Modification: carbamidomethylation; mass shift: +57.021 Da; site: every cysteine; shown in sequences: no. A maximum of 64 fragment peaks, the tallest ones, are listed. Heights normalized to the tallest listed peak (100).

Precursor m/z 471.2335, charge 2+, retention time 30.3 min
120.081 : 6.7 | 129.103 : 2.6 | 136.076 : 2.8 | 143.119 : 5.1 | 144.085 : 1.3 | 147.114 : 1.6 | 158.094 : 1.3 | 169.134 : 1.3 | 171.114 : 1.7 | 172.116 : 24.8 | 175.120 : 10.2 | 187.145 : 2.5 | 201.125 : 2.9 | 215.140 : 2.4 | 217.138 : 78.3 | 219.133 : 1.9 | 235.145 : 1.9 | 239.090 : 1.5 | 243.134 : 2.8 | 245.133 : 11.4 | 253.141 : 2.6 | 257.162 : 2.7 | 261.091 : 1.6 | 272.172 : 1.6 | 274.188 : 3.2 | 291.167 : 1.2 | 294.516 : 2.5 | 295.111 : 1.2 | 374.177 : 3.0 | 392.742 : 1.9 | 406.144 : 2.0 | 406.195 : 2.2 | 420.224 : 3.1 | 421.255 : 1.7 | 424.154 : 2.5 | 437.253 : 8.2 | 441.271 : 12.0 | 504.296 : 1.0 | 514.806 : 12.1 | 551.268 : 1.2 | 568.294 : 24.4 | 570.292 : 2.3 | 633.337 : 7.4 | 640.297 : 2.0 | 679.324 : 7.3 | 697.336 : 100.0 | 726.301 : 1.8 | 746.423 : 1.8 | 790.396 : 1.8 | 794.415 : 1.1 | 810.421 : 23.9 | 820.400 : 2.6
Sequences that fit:
#1 MIEM(ox)FVR: secure
Modifications: oxidation on M4 | Formula: C41H68N10O11S2 | Explained intensity: 72% | Bonds covered: 6 of 6 | Protein: BRISC and BRCA1-A complex member 1 (BABAM1, Q9NWV8) | Position in protein: 127-133 | Observed mass: 940.452 Da | Residues whose order the peaks leave open: none
Fragment annotation:
697.336 y5
217.138 a2
568.294 y4
810.421 y6
245.133 b2
175.120 y1
633.337 y5-CH4SO
679.324 y5-H2O
120.081 Imm-F
274.188 y2
374.177 b3
243.134 int(IE)
257.162 y2-NH3
424.154 int(EM(ox)F)
215.140 int(IE-CO)
406.144 int(EM(ox)F-H2O)
746.423 y6-CH4SO
421.255 y3
158.094 y1-NH3
551.268 y4-NH3
295.111 int(M(ox)F)
504.296 y4-CH4SO

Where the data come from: The sample comes from Homo sapiens. The protein sample was treated with trypsin for digestion. Fragmentation method: HCD.